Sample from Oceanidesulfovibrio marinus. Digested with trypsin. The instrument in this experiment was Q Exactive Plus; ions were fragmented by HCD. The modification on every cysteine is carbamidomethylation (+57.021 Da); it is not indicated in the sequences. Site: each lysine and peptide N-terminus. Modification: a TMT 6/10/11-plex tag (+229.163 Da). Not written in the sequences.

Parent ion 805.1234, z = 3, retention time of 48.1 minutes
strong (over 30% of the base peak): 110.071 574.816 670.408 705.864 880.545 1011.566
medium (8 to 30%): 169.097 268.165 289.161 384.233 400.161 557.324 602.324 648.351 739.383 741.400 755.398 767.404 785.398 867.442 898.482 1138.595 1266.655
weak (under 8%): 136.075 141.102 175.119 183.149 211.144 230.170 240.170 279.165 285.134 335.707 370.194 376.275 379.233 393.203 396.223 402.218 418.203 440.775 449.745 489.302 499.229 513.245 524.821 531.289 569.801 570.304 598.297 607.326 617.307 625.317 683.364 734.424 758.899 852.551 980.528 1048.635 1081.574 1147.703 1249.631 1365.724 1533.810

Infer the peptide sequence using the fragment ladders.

The precursor appears at m/z 805.1234 with charge 3+; its neutral mass is 2412.348 Da.

For the y series, read from the C-terminus and start from water plus a proton (19.018):
y1 175.119: +156.101 = R
y2 289.161: +114.042 = N
y3 418.203: +129.042 = E
y4 531.289: +113.086 = L/I
y5 602.324: +71.035 = A
y6 739.383: +137.059 = H
y7 867.442: +128.059 = Q
y8 980.528: +113.086 = L/I
y9 1081.574: +101.046 = T
y10 1138.595: +57.021 = G
y11 1266.655: +128.060 = Q
y12 1365.724: +99.069 = V
y14 1533.810: +168.086 = a gap that fits A + P (order open)
The gap from the last y ion to the whole peptide (MH+) is 879.55, which corresponds to unidentified residues

b fragments, read from the N-terminus, starting with one proton (1.007):
b 557.324: +556.317 = unidentified residues
b 670.408: +113.084 = L/I
b 880.545: +210.137 = a gap that fits L/I + P (order open)
b 1048.635: +168.090 = a gap that fits A + P (order open)
b 1147.703: +99.068 = V

So far the sequence reads [gap 556.317]L[gap 210.137][gap 168.090]VQGTLQHALENR, with masses in place of the unread parts. L is written for L/I.

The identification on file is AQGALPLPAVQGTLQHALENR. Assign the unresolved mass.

556.317 Da is (+229.16)-AQGA, whose residues add up to 556.317.
210.137 Da is PL, whose residues add up to 210.137.
168.090 Da is PA, whose residues add up to 168.090.
Calculated mass 2412.344 Da; observed 2412.348 Da.

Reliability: high, 99%
Peak identities: y1 (175.119) | y2 (289.161) | y3 (418.203) | y4 (531.289) | y5 (602.324) | y6 (739.383) | y6 2+ (370.194) | y7 (867.442) | y8 (980.528) | y9 (1081.574) | y10 (1138.595) | y10 2+ (569.801) | y11 (1266.655) | y12 (1365.724) | y12 2+ (683.364) | y14 (1533.810) | y14 2+ (767.404) | b4 (557.324) | b5 (670.408) | b7 (880.545) | b9 (1048.635) | b10 (1147.703) | y11-NH3 (1249.631) | y11-NH3 2+ (625.317) | y14-NH3 2+ (758.899) | a7 (852.551) | int PA-CO (141.102) | int PA (169.097) | int LP-CO (183.149) | int LP (211.144) | int PAV (268.165) | int PLPA (379.233) | int PAVQ (396.223) | imm H (110.071) | whole tag (230.170) | y10 2+ isotope (570.304)